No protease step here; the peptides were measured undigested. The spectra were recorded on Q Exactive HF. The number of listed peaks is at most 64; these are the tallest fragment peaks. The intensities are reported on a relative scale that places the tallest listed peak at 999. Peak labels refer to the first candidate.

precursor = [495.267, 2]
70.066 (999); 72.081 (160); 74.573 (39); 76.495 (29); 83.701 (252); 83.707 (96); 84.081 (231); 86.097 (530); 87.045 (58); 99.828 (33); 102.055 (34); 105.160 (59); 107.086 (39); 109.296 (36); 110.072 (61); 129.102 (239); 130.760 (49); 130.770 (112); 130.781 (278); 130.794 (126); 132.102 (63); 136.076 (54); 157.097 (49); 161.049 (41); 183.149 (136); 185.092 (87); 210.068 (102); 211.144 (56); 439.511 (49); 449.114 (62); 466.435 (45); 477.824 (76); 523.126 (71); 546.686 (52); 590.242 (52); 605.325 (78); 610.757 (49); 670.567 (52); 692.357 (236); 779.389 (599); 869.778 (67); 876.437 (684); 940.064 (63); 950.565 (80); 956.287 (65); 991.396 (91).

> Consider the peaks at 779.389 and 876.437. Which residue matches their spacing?
Subtraction gives 97.048, which matches the residue mass of proline (P) (97.053).

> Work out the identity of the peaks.
  132.102 y1 +I
  605.325 y5
  692.357 y6 +S
  779.389 y7 +S
  876.437 y8 +P
  211.144 b2 +LP
  183.149 a2
  157.097 internal-PS-28
  185.092 internal-PS
  70.066 Imm-P
  86.097 Imm-L/I
  102.055 Imm-E

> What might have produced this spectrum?
LPSSSRTEI
Probability: 99%
Other candidates: none in contention